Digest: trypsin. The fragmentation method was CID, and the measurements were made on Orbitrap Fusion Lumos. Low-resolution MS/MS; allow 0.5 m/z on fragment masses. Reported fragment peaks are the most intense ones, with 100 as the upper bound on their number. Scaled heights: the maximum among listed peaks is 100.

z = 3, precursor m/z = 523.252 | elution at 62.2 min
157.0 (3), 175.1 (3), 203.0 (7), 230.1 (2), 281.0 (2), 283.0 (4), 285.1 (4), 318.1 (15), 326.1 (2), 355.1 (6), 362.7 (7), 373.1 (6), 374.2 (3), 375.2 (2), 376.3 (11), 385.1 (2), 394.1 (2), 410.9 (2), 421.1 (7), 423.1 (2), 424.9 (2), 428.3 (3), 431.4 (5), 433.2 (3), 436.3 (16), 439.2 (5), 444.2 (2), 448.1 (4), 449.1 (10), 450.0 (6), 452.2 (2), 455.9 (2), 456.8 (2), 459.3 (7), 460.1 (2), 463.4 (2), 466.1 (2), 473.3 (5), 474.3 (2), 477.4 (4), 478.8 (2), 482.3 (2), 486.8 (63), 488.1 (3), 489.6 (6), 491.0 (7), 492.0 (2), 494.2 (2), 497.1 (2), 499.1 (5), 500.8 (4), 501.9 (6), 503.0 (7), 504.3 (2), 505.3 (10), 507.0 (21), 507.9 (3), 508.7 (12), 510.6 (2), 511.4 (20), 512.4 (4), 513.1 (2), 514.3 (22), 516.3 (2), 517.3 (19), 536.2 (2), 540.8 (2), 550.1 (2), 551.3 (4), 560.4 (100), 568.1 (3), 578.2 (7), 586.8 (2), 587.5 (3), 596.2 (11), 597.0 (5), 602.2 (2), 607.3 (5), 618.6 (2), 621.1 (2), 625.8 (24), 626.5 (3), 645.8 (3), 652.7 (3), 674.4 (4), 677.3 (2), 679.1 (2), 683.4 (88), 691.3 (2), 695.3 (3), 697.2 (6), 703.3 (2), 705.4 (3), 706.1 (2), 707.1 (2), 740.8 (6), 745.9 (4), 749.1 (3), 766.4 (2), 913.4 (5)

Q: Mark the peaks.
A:
  376.3 y1
  436.3 y6 2+
  486.8 y7 2+
  560.4 y8 2+
  625.8 y9 2+
  683.4 y10 2+
  203.0 b2
  318.1 b3
  449.1 b4
  596.2 b5
  697.2 b6
  578.2 b5-H2O
  175.1 a2
  517.3 precursor-H2O 3+
  597.0 b5 M+1

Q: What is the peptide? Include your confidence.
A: {"SDDMFTFHGPGK[TMT6plex]": "very strong"}

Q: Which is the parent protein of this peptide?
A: E3 SUMO-protein ligase RanBP2 (RANBP2, P49792), residues 1128 to 1139.